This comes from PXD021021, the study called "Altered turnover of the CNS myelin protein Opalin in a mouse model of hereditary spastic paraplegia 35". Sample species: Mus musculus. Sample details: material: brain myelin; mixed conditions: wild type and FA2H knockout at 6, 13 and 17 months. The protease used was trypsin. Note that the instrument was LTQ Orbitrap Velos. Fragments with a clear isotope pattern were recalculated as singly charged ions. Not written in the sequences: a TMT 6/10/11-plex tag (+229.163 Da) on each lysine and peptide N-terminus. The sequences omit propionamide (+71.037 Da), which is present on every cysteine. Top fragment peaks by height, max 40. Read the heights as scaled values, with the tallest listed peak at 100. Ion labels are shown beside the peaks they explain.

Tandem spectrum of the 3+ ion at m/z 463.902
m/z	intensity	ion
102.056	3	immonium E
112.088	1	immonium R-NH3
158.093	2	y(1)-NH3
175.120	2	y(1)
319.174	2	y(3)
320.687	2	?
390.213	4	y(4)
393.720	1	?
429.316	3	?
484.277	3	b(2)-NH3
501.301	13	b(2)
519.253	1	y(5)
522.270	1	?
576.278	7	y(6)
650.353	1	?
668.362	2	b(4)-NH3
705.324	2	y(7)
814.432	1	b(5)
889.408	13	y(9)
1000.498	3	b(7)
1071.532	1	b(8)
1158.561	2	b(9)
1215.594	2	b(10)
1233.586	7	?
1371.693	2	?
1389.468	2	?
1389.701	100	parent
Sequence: RDPSEGEASGR, 0.99
Molecular formula: C52[13C]4H93N18[15N]O22 | Calculated monoisotopic mass: 1388.6847 Da | Bond coverage: 8 of 10 | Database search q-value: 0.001 | Taxon: Mus musculus | Precursor neutral mass: 1388.684 Da | Order taken from the database: R1-D2, P3-S4